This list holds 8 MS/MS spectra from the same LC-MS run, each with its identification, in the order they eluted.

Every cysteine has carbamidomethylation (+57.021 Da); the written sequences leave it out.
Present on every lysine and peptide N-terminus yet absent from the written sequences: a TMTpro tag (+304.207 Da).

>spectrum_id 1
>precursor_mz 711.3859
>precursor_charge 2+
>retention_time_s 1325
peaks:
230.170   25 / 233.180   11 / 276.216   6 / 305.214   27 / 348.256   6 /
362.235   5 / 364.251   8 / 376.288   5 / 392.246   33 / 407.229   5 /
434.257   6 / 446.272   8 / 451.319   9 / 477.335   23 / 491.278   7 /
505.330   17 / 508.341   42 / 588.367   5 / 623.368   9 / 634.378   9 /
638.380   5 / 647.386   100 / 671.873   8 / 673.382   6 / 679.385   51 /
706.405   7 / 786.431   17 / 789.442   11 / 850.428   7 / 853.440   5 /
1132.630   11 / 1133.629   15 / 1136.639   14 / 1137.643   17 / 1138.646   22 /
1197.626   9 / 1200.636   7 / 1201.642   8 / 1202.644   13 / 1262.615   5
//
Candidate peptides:
#1 SIM(+15.99)M(+15.99)DGK - 0.99
Matched intensity: 40%; Backbone bonds with an ion: 5 of 6
Peak annotations: 305.214 tag ion; 364.251 a1; 392.246 b1; 451.319 y1; 477.335 a2; 505.330 b2; 508.341 y2; 588.367 b3-CH4SO; 623.368 y3; 679.385 prec-CH4SO²⁺; 706.405 y4-CH4SO; 850.428 b5-CH4SO; 853.440 y5-CH4SO

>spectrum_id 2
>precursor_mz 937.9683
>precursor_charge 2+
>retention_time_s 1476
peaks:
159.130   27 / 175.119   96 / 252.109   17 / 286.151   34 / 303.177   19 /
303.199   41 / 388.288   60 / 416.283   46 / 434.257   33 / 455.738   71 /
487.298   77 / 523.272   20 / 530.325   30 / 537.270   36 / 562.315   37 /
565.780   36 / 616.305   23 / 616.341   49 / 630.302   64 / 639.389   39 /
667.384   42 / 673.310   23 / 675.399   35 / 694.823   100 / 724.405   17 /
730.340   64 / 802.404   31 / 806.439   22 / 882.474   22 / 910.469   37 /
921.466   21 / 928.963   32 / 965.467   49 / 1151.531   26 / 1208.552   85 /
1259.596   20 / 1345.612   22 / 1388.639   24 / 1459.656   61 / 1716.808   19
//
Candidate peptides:
#1 APGHGASVDDSPFGTR - 0.90
Matched intensity: 28%; Backbone bonds with an ion: 5 of 15
Peak annotations: 175.119 y1; 252.109 internal GHG; 530.325 b3; 639.389 a4; 667.384 b4; 673.310 y13²⁺; 724.405 b5; 882.474 b7; 928.963 prec-H2O²⁺; 1151.531 y11; 1208.552 y12; 1345.612 y13

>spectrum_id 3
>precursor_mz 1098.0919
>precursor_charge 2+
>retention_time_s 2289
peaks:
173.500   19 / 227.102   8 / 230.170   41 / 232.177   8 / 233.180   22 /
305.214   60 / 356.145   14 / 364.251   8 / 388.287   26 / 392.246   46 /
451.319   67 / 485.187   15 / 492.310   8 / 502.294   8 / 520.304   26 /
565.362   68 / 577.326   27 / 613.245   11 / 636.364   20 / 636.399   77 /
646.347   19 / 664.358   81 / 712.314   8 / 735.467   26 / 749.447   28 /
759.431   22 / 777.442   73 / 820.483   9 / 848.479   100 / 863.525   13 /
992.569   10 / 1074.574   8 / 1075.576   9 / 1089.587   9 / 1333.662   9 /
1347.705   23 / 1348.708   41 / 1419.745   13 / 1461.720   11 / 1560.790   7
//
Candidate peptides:
#1 SQGSIAPEEEQVANK - 0.99
Matched intensity: 82%; Backbone bonds with an ion: 13 of 14
Peak annotations: 227.102 internal PE; 305.214 tag ion; 356.145 internal PEE; 364.251 a1; 392.246 b1; 451.319 y1; 485.187 internal PEEE; 492.310 a2; 502.294 b2-H2O; 520.304 b2; 565.362 y2; 577.326 b3; 613.245 internal PEEEQ; 636.364 a4; 636.399 y3; 646.347 b4-H2O; 664.358 b4; 712.314 internal PEEEQV; 735.467 y4; 749.447 a5; 759.431 b5-H2O; 777.442 b5; 820.483 a6; 848.479 b6; 863.525 y5; 992.569 y6; 1074.574 b8; 1075.576 b8 M+1; 1089.587 prec-NH3²⁺; 1347.705 y9

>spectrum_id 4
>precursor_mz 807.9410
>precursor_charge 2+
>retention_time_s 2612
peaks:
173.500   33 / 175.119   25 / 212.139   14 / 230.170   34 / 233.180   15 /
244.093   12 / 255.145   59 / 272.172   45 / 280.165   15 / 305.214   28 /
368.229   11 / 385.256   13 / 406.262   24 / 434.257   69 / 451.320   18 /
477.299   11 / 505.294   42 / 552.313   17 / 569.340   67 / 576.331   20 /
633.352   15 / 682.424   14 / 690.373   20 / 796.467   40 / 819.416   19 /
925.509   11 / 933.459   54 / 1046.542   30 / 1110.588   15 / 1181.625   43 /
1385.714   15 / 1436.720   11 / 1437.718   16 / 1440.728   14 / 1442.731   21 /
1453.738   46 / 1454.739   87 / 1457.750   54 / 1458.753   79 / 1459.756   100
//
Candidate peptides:
#1 EAANENIPSLPR - 0.99
Matched intensity: 54%; Backbone bonds with an ion: 10 of 11
Peak annotations: 175.119 y1; 244.093 internal NE; 255.145 y2-NH3; 272.172 y2; 305.214 tag ion; 368.229 y3-NH3; 385.256 y3; 406.262 a1; 434.257 b1; 477.299 a2; 505.294 b2; 552.313 y5-NH3; 569.340 y5; 576.331 b3; 682.424 y6; 690.373 b4; 796.467 y7; 819.416 b5; 925.509 y8; 933.459 b6; 1046.542 b7; 1110.588 y10; 1181.625 y11

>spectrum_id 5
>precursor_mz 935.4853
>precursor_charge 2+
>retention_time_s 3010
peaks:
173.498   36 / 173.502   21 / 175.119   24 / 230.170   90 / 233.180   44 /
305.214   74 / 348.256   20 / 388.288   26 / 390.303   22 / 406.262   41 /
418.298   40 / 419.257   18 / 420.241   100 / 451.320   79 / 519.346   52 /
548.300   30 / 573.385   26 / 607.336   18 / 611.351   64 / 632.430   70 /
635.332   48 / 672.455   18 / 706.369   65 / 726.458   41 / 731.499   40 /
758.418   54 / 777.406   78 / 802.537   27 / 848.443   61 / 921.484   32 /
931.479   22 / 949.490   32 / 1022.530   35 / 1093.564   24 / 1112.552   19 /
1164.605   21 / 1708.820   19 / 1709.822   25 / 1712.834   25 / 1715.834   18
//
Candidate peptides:
#1 DQSAAATYFCK - 0.99
Matched intensity: 53%; Backbone bonds with an ion: 10 of 10
Peak annotations: 305.214 tag ion; 420.241 b1; 451.320 y1; 548.300 b2; 607.336 a3; 611.351 y2; 635.332 b3; 706.369 b4; 758.418 y3; 777.406 b5; 848.443 b6; 921.484 y4; 931.479 b7-H2O; 949.490 b7; 1022.530 y5; 1093.564 y6; 1112.552 b8; 1164.605 y7

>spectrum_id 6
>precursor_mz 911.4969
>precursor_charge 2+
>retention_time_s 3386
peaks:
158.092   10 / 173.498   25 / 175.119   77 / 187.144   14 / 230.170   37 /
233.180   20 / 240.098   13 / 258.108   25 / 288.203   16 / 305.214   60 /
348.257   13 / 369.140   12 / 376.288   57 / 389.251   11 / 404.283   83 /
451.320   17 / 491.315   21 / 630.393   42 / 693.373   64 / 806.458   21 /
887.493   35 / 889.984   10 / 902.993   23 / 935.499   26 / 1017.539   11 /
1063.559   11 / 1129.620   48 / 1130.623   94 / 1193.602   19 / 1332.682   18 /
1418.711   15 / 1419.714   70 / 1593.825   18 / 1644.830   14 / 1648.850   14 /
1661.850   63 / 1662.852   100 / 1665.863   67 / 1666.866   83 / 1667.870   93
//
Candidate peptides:
#1 VSSDLEQEQLTIR - 0.99
Matched intensity: 41%; Backbone bonds with an ion: 10 of 12
Peak annotations: 158.092 y1-NH3; 175.119 y1; 288.203 y2; 305.214 tag ion; 376.288 a1; 389.251 y3; 404.283 b1; 491.315 b2; 630.393 y5; 693.373 b4; 806.458 b5; 887.493 y7; 935.499 b6; 1063.559 b7; 1129.620 y9; 1418.711 y12

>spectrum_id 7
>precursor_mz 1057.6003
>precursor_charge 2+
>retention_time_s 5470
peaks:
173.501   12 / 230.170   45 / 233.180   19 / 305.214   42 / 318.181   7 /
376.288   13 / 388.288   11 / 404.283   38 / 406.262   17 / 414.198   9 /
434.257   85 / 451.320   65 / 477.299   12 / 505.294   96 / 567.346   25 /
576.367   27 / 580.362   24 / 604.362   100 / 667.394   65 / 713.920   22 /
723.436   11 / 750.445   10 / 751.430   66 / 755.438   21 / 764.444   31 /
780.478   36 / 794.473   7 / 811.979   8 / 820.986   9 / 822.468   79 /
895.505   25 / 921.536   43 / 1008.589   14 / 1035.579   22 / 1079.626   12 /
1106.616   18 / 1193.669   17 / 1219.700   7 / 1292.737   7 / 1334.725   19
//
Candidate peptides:
#1 EAVFAVNALDISEK - 0.99
Matched intensity: 78%; Backbone bonds with an ion: 13 of 13
Peak annotations: 305.214 tag ion; 318.181 internal AVF; 406.262 a1; 414.198 internal NALD; 434.257 b1; 451.320 y1; 477.299 a2; 505.294 b2; 576.367 a3; 580.362 y2; 604.362 b3; 667.394 y3; 723.436 a4; 751.430 b4; 780.478 y4; 794.473 a5; 822.468 b5; 895.505 y5; 921.536 b6; 1008.589 y6; 1035.579 b7; 1079.626 y7; 1106.616 b8; 1193.669 y8; 1219.700 b9; 1292.737 y9; 1334.725 b10

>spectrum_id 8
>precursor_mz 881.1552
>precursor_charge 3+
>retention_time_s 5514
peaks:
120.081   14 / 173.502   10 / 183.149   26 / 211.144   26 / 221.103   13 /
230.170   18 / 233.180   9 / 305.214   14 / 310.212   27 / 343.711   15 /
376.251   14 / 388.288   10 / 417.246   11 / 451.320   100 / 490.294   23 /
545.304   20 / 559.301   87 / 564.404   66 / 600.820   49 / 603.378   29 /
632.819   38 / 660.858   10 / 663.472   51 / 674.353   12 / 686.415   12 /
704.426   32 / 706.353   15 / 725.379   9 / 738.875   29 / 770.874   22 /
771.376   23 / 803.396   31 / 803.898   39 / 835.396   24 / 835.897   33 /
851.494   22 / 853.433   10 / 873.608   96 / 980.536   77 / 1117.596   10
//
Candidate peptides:
#1 ANITFEHM(+15.99)FEEVPIVIK - 0.99
Matched intensity: 75%; Backbone bonds with an ion: 15 of 16
Peak annotations: 120.081 immonium F; 183.149 internal PI-CO; 211.144 internal PI; 305.214 tag ion; 310.212 internal VPI; 376.251 b1; 451.320 y1; 490.294 b2; 559.301 b7²⁺; 564.404 y2; 603.378 b3; 632.819 b8²⁺; 663.472 y3; 686.415 b4-H2O; 704.426 b4; 706.353 b9²⁺; 770.874 b10²⁺; 771.376 b10²⁺ M+1; 835.396 b11²⁺; 835.897 b11²⁺ M+1; 851.494 b5; 873.608 y5; 980.536 b6; 1117.596 b7

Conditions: The sample originates from Rattus norvegicus. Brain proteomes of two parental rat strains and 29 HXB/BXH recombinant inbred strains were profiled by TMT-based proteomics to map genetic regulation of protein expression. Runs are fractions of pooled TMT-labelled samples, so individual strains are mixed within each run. The peptides come from proteins digested with trypsin. Mass spectrometer: Orbitrap Fusion. Fragmentation method: HCD.